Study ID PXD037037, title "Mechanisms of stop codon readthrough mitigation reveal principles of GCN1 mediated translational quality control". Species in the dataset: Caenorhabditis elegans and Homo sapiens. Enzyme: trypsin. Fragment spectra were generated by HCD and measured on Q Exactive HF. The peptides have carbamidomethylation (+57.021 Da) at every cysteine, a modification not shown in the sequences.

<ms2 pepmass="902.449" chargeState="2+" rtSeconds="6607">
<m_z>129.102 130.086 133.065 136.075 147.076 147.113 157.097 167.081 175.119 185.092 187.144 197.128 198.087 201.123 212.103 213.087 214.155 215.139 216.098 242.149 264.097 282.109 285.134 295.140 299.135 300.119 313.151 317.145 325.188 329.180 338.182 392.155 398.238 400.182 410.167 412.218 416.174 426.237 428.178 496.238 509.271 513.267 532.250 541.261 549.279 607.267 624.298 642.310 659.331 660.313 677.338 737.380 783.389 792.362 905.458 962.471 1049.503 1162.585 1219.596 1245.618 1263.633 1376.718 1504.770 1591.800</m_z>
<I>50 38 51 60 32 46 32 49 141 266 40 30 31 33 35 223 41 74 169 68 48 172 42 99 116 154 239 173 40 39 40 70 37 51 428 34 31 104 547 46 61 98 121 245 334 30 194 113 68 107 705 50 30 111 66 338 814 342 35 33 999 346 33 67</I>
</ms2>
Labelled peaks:
175.12 → y1
338.18 → y2
549.28 → y4
677.34 → y5
792.36 → y6
962.47 → y8
1049.50 → y9
1162.59 → y10
1263.63 → y11
1376.72 → y12
1504.77 → y13
1591.80 → y14
213.09 → b2
300.12 → b3
428.18 → b4
541.26 → b5
642.31 → b6
532.25 → y4-NH3
660.31 → y5-NH3
1245.62 → y11-H2O
282.11 → b3-H2O
410.17 → b4-H2O
624.30 → b6-H2O
737.38 → b7-H2O
185.09 → a2
400.18 → a4
513.27 → a5
187.14 → int IT-CO
197.13 → int IT-H2O
198.09 → int SQ-H2O
201.12 → int IS
212.10 → int PN
214.16 → int QI-CO
215.14 → int IT
216.10 → int SQ
242.15 → int QI
295.14 → int PSQ-H2O
313.15 → int PSQ
329.18 → int SQI
426.24 → int PSQI
136.08 → Imm-Y
Plausible peptides:
- DPSQITISGLDQPNYR	firm, 99%
Chemical formula: C77H122N22O28 | Calculated monoisotopic mass: 1802.8799 Da | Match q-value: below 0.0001 | Species: Caenorhabditis elegans | Neutral mass: 1802.883 Da | Residues the ladder does not order: D1-P2, G9-L10, P13-N14